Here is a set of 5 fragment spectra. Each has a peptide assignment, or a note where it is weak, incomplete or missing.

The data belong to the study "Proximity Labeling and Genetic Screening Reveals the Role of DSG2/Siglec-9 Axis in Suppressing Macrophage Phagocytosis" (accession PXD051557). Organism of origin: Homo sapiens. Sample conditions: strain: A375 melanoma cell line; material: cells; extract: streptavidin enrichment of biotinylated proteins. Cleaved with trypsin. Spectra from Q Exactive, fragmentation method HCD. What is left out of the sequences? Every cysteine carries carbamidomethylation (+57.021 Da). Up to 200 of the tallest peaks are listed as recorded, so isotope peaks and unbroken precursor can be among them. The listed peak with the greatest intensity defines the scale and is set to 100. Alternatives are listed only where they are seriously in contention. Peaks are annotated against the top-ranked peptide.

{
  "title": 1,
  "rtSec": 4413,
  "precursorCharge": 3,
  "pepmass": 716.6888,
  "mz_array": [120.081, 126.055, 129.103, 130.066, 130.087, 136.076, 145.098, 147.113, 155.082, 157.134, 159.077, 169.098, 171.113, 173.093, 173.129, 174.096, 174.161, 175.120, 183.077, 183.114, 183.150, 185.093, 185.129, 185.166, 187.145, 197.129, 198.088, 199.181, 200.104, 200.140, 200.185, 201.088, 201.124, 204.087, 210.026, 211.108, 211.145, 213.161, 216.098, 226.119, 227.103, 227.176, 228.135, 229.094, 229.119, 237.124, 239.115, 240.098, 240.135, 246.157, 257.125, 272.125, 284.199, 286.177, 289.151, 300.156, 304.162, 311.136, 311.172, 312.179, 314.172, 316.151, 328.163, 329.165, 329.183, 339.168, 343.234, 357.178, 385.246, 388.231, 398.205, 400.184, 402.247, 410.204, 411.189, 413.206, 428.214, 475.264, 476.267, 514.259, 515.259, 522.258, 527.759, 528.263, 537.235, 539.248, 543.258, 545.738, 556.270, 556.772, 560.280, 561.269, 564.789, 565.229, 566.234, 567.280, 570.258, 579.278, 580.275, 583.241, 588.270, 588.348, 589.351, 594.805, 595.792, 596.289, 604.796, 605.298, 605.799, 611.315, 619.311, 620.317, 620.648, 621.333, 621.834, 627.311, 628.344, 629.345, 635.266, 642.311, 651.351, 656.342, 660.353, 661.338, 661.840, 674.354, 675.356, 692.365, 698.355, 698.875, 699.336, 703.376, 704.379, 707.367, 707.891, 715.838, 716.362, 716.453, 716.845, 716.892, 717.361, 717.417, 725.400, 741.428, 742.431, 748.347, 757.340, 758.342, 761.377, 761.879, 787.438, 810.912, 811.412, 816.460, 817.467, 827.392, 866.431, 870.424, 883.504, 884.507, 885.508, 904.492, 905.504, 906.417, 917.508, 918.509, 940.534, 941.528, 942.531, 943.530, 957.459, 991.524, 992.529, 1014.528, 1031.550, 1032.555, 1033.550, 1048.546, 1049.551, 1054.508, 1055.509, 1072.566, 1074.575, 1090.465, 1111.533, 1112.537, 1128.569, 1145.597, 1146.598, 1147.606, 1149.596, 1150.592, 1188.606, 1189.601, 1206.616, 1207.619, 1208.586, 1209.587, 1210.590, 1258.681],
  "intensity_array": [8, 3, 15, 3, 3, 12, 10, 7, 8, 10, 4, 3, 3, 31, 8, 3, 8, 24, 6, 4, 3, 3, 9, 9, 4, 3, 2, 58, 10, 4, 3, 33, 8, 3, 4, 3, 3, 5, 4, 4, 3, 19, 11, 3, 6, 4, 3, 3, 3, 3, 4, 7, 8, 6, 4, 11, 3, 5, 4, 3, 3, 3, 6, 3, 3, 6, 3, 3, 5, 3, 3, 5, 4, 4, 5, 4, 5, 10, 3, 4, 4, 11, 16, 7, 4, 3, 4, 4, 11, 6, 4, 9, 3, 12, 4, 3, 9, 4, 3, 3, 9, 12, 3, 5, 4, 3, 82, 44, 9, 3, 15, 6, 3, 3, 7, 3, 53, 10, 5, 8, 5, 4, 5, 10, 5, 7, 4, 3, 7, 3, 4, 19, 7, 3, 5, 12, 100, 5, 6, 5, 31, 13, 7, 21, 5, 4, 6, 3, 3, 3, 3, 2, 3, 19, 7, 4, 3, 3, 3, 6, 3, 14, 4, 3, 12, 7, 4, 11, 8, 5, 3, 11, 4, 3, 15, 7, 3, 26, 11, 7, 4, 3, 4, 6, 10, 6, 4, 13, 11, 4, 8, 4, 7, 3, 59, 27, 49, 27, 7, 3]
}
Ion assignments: 173.093 a2+, 174.096 a2+ 13C, 175.120 y1+, 183.077 b2-H2O+, 201.088 b2+, 272.125 b3+, 300.156 int. VEA, 314.172 int. EAL, 316.151 int. SLD, 328.163 int. AQQ, 329.165 int. AQQ 13C, 339.168 int. PGPS, 357.178 int. QVE, 400.184 b4+, 413.206 int. PSLD, 428.214 int. QVEA, 514.259 y3+, 527.759 y8++, 528.263 y8++ 13C, 556.270 y9++, 556.772 y9++ 13C, 567.280 int. PGPSLD, 595.792 y10-H2O++, 596.289 y10-H2O++ 13C, 604.796 y10++, 605.298 y10++ 13C, 605.799 y10++ 13C2, 627.311 b6+, 642.311 y4+, 661.338 y11++, 661.840 y11++ 13C, 757.340 y5+, 758.342 y5+ 13C, 761.377 y13++, 761.879 y13++ 13C, 810.912 y14++, 811.412 y14++ 13C, 827.392 b8+, 866.431 y15-NH3++, 870.424 y6+, 957.459 y7+, 1054.508 y8+, 1055.509 y8+ 13C, 1111.533 y9+, 1112.537 y9+ 13C, 1208.586 y10+, 1209.587 y10+ 13C, 1210.590 y10+ 13C2
Leading candidate: AEAQQVEALPGPSLDQW(+15.99)HR
Assignment confidence: 0.65
Alternative assignments: AEAQQVEALPGPSLDQWH(+15.99)R, probability 0.05

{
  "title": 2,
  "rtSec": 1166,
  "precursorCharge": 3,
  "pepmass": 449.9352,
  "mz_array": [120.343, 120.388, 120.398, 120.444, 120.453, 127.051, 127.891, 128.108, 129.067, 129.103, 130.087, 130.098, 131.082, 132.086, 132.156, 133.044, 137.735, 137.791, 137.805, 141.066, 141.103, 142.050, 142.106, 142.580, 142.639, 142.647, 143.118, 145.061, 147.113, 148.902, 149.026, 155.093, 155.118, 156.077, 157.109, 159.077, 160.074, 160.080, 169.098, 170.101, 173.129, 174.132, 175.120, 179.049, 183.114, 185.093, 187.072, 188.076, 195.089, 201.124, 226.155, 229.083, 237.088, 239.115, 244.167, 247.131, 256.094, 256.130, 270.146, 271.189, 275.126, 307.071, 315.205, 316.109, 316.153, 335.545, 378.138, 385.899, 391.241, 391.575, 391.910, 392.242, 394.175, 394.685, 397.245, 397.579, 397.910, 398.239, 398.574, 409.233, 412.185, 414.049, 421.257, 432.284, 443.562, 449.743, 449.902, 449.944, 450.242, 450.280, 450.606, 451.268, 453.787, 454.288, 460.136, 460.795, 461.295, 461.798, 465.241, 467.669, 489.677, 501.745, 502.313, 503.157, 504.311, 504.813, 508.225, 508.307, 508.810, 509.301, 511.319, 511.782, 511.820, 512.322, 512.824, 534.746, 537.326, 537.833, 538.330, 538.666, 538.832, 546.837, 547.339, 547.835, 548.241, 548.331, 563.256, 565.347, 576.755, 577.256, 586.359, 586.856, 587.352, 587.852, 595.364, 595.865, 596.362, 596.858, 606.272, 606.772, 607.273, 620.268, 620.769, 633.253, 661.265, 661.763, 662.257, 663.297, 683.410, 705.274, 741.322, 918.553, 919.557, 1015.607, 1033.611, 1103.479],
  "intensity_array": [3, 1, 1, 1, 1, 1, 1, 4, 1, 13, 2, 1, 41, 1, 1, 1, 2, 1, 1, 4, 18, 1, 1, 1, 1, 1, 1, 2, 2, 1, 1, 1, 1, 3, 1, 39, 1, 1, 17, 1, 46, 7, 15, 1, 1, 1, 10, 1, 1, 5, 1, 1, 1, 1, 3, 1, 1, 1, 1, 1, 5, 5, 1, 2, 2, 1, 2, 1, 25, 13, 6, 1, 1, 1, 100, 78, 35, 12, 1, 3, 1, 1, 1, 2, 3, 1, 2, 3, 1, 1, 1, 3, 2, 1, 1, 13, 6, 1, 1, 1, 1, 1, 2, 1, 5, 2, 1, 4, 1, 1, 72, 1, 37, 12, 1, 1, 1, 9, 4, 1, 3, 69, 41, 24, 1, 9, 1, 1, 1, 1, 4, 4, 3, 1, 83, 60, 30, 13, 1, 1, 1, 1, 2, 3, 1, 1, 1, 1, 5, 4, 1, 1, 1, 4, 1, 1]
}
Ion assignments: 131.082 a2+, 132.086 a2+ 13C, 141.066 b2-H2O+, 141.103 int. AP-CO, 142.106 int. AP-CO 13C, 157.109 y1-H2O+, 159.077 b2+, 160.080 b2+ 13C, 169.098 int. AP, 170.101 int. AP 13C, 175.120 y1+, 226.155 int. KP, 256.130 b3+, 270.146 int. PAT, 397.245 y11+++, 397.579 y11+++ 13C, 397.910 y11+++ 13C2, 409.233 y3+, 432.284 y7++, 460.795 y8++, 461.295 y8++ 13C, 461.798 y8++ 13C2, 502.313 y9-H2O++, 511.319 y9++, 511.820 y9++ 13C, 512.322 y9++ 13C2, 512.824 y9++ 13C3, 537.326 y4+, 537.833 y10-H2O++, 538.330 y10-H2O++ 13C, 538.832 y10-H2O++ 13C2, 546.837 y10++, 547.339 y10++ 13C, 547.835 y10++ 13C2, 586.359 y11-H2O++, 586.856 y11-H2O++ 13C, 595.364 y11++, 595.865 y11++ 13C, 596.362 y11++ 13C2
Leading candidate: SAPATGGVK(+42.05)KPHR
Assignment confidence: 0.80
Alternative assignments: none

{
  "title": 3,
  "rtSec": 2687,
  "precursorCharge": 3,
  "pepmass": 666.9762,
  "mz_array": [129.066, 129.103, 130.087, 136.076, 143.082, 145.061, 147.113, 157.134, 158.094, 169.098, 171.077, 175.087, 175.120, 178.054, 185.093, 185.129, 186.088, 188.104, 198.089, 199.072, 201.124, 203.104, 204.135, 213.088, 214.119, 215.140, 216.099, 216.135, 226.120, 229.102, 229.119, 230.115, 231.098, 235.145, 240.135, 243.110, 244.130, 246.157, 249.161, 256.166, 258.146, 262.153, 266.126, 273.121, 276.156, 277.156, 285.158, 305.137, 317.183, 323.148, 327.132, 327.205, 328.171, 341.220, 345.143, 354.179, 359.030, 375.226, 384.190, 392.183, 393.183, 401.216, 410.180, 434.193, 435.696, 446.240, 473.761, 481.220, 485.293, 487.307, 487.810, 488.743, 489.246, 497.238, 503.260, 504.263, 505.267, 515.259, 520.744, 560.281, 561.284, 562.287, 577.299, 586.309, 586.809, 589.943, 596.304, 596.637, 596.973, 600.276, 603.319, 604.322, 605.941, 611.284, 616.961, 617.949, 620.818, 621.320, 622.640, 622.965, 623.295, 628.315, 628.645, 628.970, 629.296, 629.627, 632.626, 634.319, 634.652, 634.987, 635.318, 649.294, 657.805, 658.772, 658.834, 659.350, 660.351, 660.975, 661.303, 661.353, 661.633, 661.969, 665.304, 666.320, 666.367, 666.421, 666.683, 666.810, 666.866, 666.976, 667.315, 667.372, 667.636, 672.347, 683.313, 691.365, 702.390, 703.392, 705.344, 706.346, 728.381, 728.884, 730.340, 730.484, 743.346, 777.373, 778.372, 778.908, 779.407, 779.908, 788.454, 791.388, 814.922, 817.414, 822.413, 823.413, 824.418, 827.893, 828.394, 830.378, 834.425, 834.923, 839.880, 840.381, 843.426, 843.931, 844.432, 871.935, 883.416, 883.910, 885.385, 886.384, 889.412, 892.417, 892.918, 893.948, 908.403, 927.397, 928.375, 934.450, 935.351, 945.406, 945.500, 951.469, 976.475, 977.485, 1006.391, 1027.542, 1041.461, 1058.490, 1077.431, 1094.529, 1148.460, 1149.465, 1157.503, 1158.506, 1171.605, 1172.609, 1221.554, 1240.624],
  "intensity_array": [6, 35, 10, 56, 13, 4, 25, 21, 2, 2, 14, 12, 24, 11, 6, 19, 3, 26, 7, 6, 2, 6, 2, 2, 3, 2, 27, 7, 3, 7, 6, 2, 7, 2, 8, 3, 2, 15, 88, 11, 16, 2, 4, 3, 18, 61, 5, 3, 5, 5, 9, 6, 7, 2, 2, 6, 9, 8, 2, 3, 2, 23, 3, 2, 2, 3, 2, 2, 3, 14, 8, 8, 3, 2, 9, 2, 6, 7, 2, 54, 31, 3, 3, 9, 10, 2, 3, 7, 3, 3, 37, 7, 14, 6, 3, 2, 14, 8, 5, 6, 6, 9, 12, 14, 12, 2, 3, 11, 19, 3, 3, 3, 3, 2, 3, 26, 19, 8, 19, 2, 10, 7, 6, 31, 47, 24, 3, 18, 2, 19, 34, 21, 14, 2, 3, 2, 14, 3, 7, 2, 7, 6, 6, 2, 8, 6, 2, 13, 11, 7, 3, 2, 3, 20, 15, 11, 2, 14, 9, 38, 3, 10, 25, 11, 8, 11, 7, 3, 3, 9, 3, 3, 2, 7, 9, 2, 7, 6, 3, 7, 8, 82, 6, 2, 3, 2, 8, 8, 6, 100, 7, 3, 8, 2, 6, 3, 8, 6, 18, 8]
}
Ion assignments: 129.103 y1-H2O+, 130.087 y1-NH3+, 147.113 y1+, 188.104 a2+, 198.089 b2-H2O+, 199.072 b2-NH3+, 216.099 b2+, 258.146 y2-H2O+, 276.156 y2+, 317.183 int. TSK, 327.132 b3-H2O+, 328.171 int. VPM, 345.143 b3+, 375.226 y3+, 577.299 y10-H2O++, 586.309 y10++, 586.809 y10++ 13C, 600.276 b11-H3PO4++, 603.319 y5+, 604.322 y5+ 13C, 620.818 y11-H3PO4++, 621.320 y11-H3PO4++ 13C, 634.319 p-H3PO4+++, 634.652 p-H3PO4+++ 13C, 634.987 p-H3PO4+++ 13C2, 635.318 p-H3PO4+++ 13C3, 660.975 p-H2O+++, 661.303 p-NH3+++, 661.633 p-NH3+++ 13C, 661.969 p-NH3+++ 13C2, 666.976 p+++, 667.315 p+++ 13C, 702.390 y6+, 703.392 y6+ 13C, 728.381 y13-H3PO4++, 728.884 y13-H3PO4++ 13C, 730.340 b7-H3PO4+, 777.373 y13++, 778.908 y14-H3PO4++, 779.407 y14-H3PO4++ 13C, 779.908 y14-H3PO4++ 13C2, 817.414 y7+, 827.893 y14++, 828.394 y14++ 13C, 843.426 y15-H3PO4++, 843.931 y15-H3PO4++ 13C, 844.432 y15-H3PO4++ 13C2, 883.416 y15-H2O++, 883.910 y15-NH3++, 892.417 y15++, 892.918 y15++ 13C, 893.948 y16-H3PO4++, 1171.605 y10+, 1172.609 y10+ 13C, 1240.624 y11-H3PO4+
Leading candidate: NTETSKS(+79.97)PEKDVPMVEK
Assignment confidence: 0.98
Alternative assignments: none

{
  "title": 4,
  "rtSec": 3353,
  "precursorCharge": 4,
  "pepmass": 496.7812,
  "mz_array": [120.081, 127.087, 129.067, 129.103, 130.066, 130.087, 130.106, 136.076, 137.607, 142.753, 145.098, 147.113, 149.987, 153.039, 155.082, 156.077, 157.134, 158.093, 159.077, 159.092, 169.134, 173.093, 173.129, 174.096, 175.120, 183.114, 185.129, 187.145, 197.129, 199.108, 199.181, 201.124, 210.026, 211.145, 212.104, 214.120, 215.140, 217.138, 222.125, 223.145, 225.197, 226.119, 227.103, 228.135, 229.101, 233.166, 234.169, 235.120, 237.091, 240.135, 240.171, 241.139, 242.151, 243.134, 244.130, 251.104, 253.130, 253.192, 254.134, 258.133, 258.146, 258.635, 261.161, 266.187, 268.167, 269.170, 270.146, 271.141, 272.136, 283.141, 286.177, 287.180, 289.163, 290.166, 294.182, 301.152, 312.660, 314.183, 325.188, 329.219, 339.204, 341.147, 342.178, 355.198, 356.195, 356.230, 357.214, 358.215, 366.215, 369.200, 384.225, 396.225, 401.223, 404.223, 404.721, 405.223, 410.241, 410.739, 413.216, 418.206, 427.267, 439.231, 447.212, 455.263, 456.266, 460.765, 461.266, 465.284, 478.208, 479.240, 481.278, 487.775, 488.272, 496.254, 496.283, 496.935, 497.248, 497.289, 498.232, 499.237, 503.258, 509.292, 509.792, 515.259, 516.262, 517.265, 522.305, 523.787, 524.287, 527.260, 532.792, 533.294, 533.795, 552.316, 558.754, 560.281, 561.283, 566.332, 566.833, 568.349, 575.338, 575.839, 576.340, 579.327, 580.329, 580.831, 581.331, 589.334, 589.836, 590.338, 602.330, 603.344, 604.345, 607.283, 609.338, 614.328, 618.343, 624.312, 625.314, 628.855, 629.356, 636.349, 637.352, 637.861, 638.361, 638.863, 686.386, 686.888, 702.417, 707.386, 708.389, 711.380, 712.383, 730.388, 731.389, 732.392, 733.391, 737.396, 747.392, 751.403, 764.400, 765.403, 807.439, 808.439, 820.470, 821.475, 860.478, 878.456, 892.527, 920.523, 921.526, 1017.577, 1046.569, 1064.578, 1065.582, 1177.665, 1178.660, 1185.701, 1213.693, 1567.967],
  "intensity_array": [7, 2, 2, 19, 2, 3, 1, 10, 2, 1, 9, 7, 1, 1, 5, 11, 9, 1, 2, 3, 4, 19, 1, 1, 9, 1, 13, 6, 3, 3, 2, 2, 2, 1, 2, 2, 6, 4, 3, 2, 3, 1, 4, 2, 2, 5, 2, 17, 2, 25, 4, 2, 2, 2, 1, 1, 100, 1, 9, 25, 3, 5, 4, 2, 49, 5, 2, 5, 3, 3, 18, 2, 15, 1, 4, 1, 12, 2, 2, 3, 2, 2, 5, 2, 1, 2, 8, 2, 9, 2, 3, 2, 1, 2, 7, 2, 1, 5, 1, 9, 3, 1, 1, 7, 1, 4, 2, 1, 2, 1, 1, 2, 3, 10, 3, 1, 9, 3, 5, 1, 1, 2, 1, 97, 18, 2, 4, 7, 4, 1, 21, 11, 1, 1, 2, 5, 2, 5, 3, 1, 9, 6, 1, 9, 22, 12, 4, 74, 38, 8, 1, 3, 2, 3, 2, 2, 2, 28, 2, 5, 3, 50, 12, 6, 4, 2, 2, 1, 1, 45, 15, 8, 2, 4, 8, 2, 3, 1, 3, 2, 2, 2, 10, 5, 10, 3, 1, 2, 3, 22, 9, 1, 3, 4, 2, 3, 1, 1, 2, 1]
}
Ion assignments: 120.081 Imm-F, 158.093 y1-NH3+, 173.129 a2+, 175.120 y1+, 183.114 b2-H2O+, 201.124 b2+, 240.135 b3-H2O+, 241.139 b3-H2O+ 13C, 258.146 b3+, 410.739 y7++, 618.343 y5-H2O+, 628.855 y11-H2O++, 629.356 y11-H2O++ 13C, 636.349 y5+, 637.352 y5+ 13C, 638.361 y5+ 13C2, 686.386 y12++, 686.888 y12++ 13C, 707.386 y6+, 708.389 y6+ 13C, 820.470 y7+, 821.475 y7+ 13C
Leading candidate: SLGTRPPHVFAIADKAFR as its M+1 isotope
Assignment confidence: 0.85
Alternative assignments: none

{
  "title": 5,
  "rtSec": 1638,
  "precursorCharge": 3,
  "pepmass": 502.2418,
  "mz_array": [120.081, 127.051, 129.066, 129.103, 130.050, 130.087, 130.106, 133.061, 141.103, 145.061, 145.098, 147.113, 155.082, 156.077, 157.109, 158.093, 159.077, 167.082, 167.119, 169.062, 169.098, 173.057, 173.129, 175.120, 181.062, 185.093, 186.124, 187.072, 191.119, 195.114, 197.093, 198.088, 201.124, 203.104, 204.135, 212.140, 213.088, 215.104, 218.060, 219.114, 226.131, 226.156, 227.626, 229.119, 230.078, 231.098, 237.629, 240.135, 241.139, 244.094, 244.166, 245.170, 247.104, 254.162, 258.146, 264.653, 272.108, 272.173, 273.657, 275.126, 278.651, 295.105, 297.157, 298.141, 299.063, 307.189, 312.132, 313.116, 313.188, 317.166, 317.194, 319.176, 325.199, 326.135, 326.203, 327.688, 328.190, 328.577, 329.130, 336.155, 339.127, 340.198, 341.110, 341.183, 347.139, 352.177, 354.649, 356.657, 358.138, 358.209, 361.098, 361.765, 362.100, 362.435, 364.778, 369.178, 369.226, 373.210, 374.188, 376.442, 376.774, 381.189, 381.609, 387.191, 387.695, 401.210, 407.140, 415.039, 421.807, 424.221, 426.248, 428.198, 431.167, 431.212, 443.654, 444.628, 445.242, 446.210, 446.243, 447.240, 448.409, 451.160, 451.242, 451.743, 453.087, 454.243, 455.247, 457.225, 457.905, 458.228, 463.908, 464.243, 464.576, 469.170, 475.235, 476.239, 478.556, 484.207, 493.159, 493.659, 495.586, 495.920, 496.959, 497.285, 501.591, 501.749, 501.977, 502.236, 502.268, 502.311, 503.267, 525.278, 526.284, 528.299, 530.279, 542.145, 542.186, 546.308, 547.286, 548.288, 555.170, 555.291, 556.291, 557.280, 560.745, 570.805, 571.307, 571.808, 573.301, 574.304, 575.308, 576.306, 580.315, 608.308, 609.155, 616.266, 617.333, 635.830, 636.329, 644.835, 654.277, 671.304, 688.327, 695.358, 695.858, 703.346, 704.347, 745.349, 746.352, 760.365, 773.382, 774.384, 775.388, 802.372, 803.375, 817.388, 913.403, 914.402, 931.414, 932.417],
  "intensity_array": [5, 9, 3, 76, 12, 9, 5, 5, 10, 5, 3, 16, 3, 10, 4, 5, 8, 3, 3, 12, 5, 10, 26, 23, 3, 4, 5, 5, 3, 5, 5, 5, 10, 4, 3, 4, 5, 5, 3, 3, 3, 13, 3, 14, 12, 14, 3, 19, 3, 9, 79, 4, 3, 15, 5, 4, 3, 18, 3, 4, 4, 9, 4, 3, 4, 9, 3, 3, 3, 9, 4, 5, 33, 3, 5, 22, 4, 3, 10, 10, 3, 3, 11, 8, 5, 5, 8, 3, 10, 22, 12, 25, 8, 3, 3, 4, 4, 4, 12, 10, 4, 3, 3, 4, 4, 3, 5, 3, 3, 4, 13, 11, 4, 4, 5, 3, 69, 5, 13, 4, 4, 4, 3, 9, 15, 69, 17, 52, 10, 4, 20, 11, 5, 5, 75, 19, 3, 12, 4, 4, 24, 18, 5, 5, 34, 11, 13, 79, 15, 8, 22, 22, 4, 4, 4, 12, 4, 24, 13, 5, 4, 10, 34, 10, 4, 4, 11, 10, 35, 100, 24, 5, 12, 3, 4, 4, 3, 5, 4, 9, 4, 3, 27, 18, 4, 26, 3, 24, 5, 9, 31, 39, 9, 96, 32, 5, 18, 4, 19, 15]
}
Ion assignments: 129.103 y1-H2O+, 130.087 y1-NH3+, 130.106 y1-H2O+ 13C, 145.061 int. GD-CO, 147.113 y1+, 159.077 int. GT, 169.062 int. EG-H2O, 169.098 b2-NH3+, 173.057 int. GD, 173.129 int. TV-CO, 186.124 b2+, 187.072 int. EG, 201.124 int. TV, 226.156 y2-H2O+, 229.119 int. VE, 230.078 int. GGD, 240.135 int. GTV-H2O, 241.139 int. GTV-H2O 13C, 244.094 int. DQ, 244.166 y2+, 245.170 y2+ 13C, 258.146 int. GTV, 278.651 b6-H2O++, 317.166 b3+, 336.155 y6-NH3++, 340.198 y3-H2O+, 341.183 y3-NH3+, 347.139 int. GMGT, 352.177 b7++, 358.138 int. GGDQ, 358.209 y3+, 374.188 b4+, 387.191 int. GTVE, 445.242 y4+, 446.243 y4+ 13C, 447.240 a5+, 457.225 b5-H2O+, 458.228 b5-H2O+ 13C, 475.235 b5+, 476.239 b5+ 13C, 546.308 a6+, 555.291 y5-H2O+, 556.291 b6-H2O+, 557.280 b6-NH3+, 573.301 y5+, 574.304 b6+, 575.308 b6+ 13C, 671.304 y6-NH3+, 688.327 y6+, 703.346 b7+, 704.347 b7+ 13C, 745.349 y7+, 746.352 y7+ 13C, 760.365 b8+, 802.372 y8+, 803.375 y8+ 13C, 817.388 b9+, 913.403 y9-H2O+, 914.402 y9-H2O+ 13C, 931.414 y9+, 932.417 y9+ 13C
Leading candidate: KGMGTVEGGDQSNPK
Assignment confidence: 0.99
Alternative assignments: none